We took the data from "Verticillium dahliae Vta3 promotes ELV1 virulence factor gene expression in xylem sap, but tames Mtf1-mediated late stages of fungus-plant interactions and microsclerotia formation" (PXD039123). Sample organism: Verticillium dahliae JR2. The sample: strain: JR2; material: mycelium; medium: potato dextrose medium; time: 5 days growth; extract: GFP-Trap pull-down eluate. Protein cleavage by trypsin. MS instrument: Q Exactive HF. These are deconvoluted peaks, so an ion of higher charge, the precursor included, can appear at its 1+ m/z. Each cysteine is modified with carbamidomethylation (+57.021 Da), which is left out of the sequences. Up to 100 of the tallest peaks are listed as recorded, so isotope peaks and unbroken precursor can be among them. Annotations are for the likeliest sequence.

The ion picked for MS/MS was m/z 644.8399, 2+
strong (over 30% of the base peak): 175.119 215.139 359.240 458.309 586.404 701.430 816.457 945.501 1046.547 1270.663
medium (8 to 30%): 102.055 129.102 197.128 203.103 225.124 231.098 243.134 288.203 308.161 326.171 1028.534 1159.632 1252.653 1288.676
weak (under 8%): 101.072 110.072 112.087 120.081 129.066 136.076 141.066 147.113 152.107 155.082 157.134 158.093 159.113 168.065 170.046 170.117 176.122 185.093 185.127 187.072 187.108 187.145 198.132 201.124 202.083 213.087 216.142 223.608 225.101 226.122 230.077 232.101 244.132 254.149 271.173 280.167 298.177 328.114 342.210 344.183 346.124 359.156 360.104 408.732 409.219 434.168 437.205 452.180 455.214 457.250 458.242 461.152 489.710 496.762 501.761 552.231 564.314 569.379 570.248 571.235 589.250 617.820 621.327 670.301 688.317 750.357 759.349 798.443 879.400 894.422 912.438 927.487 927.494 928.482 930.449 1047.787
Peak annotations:
a1: 102.06
immonium R-NH3: 112.09
int AL-CO: 157.13
y1-NH3: 158.09
y1: 175.12
y1 isotope: 176.12
int AL: 185.13
int TE-CO: 203.10
int TE-H2O: 213.09
a2: 215.14
a2 isotope: 216.14
b2-H2O: 225.12
int TE: 231.10
int TE isotope: 232.10
b2: 243.13
y2-NH3: 271.17
y2: 288.20
b3-H2O: 326.17
int TED-H2O: 328.11
y3-NH3: 342.21
b3: 344.18
int TED: 346.12
int DDK: 359.16
y3: 359.24
int EDD: 360.10
y7++: 408.73
b4-H2O: 455.21
y4: 458.31
int TEDD: 461.15
y5-NH3: 569.38
y5: 586.40
y6: 701.43
y7-H2O: 798.44
y7: 816.46
b8-H2O: 912.44
y8-H2O: 927.49
b8: 930.45
y8: 945.50
y9-H2O: 1028.53
y9: 1046.55
y10: 1159.63
precursor: 1288.68
Putative peptide: ELTEDDKVALR
Est. probability: 99%
Chemical formula: C54H93N15O21
Mass error: -1.4 ppm
Intensity explained: 77%
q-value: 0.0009
Precursor neutral mass: 1287.665 Da